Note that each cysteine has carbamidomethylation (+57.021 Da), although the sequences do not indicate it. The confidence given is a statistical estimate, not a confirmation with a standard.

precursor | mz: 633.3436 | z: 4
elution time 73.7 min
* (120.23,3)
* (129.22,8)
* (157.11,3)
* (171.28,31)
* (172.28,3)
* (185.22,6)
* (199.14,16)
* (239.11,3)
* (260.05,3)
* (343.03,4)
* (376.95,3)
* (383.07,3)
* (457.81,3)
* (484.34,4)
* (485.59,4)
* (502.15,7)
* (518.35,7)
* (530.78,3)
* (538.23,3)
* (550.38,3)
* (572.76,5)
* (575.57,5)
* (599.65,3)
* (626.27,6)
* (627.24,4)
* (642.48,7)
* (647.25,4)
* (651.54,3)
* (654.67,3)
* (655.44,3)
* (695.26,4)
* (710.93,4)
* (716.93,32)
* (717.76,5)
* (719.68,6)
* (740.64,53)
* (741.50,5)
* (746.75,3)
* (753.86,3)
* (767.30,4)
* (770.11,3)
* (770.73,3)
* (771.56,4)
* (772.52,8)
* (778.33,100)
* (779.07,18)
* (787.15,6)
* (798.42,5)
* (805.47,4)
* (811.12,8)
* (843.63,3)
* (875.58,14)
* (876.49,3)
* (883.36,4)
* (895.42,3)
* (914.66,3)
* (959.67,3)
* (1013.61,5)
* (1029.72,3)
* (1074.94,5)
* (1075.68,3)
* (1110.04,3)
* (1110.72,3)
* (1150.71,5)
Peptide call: VVIAGEVRGPDSVTFKDLEELTR
Match confidence: 0.99
Formula: C111H184N30O37; Monoisotopic mass: 2529.3439 Da; Error: +0.6 ppm; Share of listed intensity explained: 57%; Protein: S-adenosylmethionine synthase (metK, A9W731); Residues: 53-75; Taxon: Methylorubrum extorquens; Measured neutral mass: 2529.345 Da
Ions assigned:
120.23,imm(F)
171.28,a2
199.14,b2
518.35,y4
647.25,y5
716.93,y19+++
719.68,y12++
740.64,y20+++
772.52,y21-H2O+++ or y21-NH3+++
778.33,y21+++
875.58,y7
876.49,y7 13C
1150.71,y9

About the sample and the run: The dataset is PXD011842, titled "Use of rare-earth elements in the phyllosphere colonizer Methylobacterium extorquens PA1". organism=Methylorubrum extorquens PA1. Conditions of this sample: strain: PA1; material: bacterial cells. Digest: trypsin. Instrument used: Orbitrap Fusion. Fragmentation used: HCD. Expect fragment mass errors of up to 0.5 m/z.